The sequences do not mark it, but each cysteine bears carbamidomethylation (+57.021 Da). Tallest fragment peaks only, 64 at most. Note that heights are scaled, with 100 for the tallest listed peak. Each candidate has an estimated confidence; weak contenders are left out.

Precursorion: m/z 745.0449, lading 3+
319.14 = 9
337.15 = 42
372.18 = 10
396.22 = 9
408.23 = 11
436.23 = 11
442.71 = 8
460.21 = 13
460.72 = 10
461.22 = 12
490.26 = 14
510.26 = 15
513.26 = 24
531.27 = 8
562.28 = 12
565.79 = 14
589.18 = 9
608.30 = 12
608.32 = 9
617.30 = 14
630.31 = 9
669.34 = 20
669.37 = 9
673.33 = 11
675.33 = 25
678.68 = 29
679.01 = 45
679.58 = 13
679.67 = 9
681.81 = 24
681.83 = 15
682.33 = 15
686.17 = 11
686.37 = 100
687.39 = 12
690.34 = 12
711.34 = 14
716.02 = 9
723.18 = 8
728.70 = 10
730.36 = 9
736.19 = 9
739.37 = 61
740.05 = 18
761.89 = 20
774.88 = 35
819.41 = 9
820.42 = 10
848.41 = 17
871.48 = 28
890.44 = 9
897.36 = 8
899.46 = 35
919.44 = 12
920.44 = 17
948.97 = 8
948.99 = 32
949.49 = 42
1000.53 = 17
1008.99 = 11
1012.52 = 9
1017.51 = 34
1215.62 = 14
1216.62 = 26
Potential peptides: {"AQHVFQHAVSQEGKPVTNQK": "very high"}
Mods: none | Monoisotopic mass: 2232.1400 Da | Precursor error: -12.1 ppm | Intensity explained: 60% | Order taken from the database: A1-Q2, F5-Q6, S10-Q11, G13-K14, P15-V16, T17-K20
Assignments:
ion	m/z
b3+	337.15
y3-NH3+	372.18
a4+	408.23
b4+	436.23
y4+	490.26
b11-H2O++	608.30
y11++	608.32
b11++	617.30
y6-NH3+	669.34
y18+++	678.68
y18+++ M+1	679.01
b12++	681.83
b12++ M+1	682.33
y6+	686.37
b6+	711.34
p-NH3+++	739.37
y14++	761.89
b7+	848.41
y8+	871.48
y16-H2O++	890.44
y16++	899.46
b8+	919.44
y17++	948.99
y17++ M+1	949.49
y9+	1000.53
y18-NH3++	1008.99
y18++	1017.51
y11+	1215.62

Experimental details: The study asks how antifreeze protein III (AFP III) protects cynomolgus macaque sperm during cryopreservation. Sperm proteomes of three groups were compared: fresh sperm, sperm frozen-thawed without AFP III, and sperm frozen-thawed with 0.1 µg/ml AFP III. Sample details: organism: Macaca fascicularis; material: sperm. The sample was digested using trypsin. Instrument of acquisition: timsTOF Pro.